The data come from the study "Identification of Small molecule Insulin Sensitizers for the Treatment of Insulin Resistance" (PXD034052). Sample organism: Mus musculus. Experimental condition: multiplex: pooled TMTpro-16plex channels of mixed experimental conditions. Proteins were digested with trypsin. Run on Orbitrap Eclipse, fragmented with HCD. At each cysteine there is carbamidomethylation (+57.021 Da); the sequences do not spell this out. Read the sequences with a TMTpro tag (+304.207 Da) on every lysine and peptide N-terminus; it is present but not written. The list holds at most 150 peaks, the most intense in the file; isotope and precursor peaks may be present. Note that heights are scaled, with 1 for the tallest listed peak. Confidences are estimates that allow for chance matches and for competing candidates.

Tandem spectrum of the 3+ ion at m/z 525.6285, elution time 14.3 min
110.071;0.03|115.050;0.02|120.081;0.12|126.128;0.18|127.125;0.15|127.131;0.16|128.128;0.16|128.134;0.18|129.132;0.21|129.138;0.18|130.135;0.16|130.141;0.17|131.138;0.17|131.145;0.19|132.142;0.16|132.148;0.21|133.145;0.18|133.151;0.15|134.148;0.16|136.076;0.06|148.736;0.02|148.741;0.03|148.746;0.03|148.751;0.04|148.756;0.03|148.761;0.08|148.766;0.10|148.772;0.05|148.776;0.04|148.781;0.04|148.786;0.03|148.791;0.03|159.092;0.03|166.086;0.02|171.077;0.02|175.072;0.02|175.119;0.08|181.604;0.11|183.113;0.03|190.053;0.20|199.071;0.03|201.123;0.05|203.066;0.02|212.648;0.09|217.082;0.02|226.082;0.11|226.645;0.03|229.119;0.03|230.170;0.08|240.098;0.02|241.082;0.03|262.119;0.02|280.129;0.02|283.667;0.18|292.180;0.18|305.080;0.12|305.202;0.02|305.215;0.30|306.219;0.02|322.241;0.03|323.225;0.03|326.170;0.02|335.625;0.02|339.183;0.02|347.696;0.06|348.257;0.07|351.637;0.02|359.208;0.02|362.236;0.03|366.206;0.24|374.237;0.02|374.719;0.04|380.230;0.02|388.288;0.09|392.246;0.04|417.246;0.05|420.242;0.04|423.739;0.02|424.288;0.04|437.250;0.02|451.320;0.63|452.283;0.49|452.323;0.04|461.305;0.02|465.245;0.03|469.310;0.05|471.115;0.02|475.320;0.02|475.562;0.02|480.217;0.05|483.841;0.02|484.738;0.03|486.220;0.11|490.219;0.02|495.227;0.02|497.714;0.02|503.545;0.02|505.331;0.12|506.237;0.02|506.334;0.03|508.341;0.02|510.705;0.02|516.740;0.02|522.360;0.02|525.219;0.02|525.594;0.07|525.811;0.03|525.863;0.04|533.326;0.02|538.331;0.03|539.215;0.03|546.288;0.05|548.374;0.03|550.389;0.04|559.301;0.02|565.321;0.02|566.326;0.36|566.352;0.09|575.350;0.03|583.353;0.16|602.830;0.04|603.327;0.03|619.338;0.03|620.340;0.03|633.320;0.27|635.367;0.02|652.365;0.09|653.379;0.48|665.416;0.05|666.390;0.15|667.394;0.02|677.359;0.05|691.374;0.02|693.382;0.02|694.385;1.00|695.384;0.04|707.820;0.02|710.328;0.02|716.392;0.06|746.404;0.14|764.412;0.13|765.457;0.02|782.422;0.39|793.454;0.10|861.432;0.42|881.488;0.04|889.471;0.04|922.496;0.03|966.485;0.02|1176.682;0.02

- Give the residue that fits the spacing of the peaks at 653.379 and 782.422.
  Gap 129.043: glutamate (E), residue mass 129.043.

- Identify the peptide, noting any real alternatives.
  FNQVESDK (prob. 0.99)

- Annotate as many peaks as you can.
  451.320 (y1 +K); 566.352 (y2 +D); 653.379 (y3 +S); 782.422 (y4 +E); 881.488 (y5 +V); 452.283 (b1 +F); 566.326 (b2 +N); 694.385 (b3 +Q); 793.454 (b4 +V); 922.496 (b5 +E); 635.367 (y3-H2O); 764.412 (y4-H2O); 677.359 (b3-NH3); 424.288 (a1); 538.331 (a2); 666.390 (a3); 765.457 (a4); 175.072 (int(SD-CO)); 199.071 (int(ES-H2O)); 201.123 (int(VE-CO)); 203.066 (int(SD)); 217.082 (int(ES)); 229.119 (int(VE)); 120.081 (immonium F); 305.215 (tag ion); 126.128 (reporter ion); 127.125 (reporter ion); 127.131 (reporter ion); 128.128 (reporter ion); 128.134 (reporter ion); 129.132 (reporter ion); 129.138 (reporter ion); 130.135 (reporter ion); 130.141 (reporter ion); 131.138 (reporter ion); 131.145 (reporter ion); 132.142 (reporter ion); 132.148 (reporter ion); 133.145 (reporter ion); 133.151 (reporter ion); 134.148 (reporter ion); 306.219 (tag ion iso1); 452.323 (y1 iso1); 667.394 (a3 iso1); 695.384 (b3 iso1)

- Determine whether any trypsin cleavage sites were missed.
  No.

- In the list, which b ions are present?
  b1, b2, b3, b4 and b5.

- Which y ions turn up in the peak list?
  y1, y2, y3, y4 and y5.